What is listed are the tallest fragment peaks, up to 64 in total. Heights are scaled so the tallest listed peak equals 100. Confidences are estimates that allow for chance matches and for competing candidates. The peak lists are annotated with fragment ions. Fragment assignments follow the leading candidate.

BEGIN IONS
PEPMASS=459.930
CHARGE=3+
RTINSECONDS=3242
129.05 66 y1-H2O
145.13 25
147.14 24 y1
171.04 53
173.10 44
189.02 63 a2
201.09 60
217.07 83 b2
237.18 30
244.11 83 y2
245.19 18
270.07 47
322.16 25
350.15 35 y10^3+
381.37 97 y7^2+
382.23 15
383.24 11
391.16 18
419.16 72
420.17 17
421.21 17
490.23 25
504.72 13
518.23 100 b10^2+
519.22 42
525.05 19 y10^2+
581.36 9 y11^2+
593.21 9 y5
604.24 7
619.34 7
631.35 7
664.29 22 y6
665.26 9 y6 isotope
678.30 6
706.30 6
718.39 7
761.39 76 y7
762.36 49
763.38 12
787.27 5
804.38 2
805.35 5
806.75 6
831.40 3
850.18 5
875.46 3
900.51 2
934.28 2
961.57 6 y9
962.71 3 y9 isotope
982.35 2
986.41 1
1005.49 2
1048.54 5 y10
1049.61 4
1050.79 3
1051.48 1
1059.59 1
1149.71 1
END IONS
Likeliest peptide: TDLSSLPALHVPK
Estimated confidence: 0.99
Monoisotopic mass: 1376.7664 Da | Matched intensity: 51% | Backbone bonds with an ion: 9 of 12 | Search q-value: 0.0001 | Order taken from the database: T1-D2, S5-L6, L9-H10

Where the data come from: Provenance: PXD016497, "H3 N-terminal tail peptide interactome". Derived from Xenopus laevis. Sample details: material: egg extract; extract: biotinylated H3.3 N-terminal tail peptide pull-down, streptavidin beads. Digestion of the proteins employed trypsin. Measured on Orbitrap Fusion (HCD). Fragment masses are of low resolution, good to about 0.5 m/z.